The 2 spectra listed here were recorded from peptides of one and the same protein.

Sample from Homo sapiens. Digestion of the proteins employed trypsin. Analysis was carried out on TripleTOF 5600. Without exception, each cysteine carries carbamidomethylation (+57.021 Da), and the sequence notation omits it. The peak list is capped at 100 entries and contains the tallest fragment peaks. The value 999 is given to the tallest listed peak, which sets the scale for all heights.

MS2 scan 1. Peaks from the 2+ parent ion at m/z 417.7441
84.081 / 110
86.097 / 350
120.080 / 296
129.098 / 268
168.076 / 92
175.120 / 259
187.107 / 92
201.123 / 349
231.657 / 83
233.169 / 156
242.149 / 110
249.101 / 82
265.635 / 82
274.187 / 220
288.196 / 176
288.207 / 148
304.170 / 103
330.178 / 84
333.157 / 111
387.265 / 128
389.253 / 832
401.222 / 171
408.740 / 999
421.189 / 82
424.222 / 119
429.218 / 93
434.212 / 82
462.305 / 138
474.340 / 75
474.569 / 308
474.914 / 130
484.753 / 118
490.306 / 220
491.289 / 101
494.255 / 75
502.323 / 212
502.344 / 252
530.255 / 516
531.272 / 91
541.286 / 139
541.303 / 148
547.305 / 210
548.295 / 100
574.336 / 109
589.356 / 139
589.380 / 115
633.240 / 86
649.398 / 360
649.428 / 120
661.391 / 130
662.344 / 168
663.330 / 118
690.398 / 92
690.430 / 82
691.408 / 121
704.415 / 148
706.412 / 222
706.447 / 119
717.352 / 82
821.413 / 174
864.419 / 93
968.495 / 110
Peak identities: 175.120 y1 +R; 288.207 y2 +L; 389.253 y3 +T; 502.344 y4 +I; 649.398 y5 +F; 706.412 y6 +G; 333.157 b3 +QGF; 168.076 b2-H2O; 429.218 b4-NH3; 530.255 b5-NH3; 408.740 prec-H2O++; 86.097 immonium L/I; 120.080 immonium F
Interpretation: QGFITLR (0.99)

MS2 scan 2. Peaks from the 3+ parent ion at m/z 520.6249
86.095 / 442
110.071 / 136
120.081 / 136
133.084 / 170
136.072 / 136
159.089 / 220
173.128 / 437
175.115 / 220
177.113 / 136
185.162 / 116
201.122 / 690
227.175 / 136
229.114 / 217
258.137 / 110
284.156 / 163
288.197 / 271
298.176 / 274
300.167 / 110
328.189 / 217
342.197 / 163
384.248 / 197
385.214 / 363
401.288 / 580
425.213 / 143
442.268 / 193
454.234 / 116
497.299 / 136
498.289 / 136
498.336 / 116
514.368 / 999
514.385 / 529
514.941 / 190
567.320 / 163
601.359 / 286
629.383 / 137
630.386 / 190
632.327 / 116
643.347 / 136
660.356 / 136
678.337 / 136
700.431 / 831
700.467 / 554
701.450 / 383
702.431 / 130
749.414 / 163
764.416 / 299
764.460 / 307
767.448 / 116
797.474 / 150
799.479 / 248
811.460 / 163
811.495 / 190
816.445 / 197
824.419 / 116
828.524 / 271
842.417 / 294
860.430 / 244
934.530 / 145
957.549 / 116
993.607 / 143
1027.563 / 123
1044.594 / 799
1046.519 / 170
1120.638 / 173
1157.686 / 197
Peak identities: 401.288 y3 +ILR; 514.368 y4 +I; 828.524 y6 +QW; 957.549 y7 +E; 1044.594 y8 +S; 1157.686 y9 +L; 201.122 b2 +SL; 860.430 b8; 1046.519 b9 +W; 811.495 y6-NH3; 1027.563 y8-NH3; 284.156 b3-H2O; 385.214 b4-H2O; 498.289 b5-H2O; 842.417 b8-H2O; 173.128 a2; 86.095 immonium L/I
Interpretation: SLTTLSEQWIILR (0.90)

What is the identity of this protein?
Midasin (MDN1, Q9NU22).